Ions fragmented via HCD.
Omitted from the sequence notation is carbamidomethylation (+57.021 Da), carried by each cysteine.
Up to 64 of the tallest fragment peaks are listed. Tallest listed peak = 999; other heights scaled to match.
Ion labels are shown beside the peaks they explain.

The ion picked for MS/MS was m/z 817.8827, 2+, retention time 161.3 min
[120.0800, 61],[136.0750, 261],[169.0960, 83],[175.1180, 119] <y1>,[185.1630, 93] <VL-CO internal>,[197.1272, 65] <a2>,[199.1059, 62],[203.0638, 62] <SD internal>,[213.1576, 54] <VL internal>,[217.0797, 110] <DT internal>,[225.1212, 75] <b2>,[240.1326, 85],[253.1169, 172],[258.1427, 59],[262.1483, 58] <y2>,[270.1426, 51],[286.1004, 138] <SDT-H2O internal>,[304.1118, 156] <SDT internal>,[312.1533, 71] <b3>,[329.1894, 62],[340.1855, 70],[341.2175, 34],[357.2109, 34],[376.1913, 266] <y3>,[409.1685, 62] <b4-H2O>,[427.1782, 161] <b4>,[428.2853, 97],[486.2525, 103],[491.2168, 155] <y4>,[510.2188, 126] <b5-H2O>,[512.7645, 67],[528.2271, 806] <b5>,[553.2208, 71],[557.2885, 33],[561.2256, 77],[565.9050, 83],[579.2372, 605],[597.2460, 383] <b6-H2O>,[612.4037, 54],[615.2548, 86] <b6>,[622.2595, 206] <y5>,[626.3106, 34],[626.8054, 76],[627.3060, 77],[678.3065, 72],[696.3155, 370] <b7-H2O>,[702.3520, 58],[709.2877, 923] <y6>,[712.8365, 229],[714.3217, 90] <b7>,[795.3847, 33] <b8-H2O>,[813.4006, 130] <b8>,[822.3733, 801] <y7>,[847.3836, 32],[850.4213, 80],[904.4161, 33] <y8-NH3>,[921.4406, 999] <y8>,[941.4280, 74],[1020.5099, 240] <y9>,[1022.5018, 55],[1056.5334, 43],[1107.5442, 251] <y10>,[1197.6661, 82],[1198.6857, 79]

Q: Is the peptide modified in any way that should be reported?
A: Yes, report cyclisation to pyroglutamate on the N-terminus.

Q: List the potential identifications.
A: [-17.0265]-QISDTSVVLSMDNSR (0.99)

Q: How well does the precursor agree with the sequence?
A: The calculated value is m/z 817.8882, and the resulting error is -6.7 ppm.

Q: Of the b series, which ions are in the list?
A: b2, b3, b4, b5, b6, b7 and b8.

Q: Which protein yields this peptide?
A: Keratin, type II cytoskeletal 7 (KRT7, P08729), residues 239 to 253 (not unique: other genes encoding it, 1).

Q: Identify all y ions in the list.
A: y1, y2, y3, y4, y5, y6, y7, y8, y9 and y10.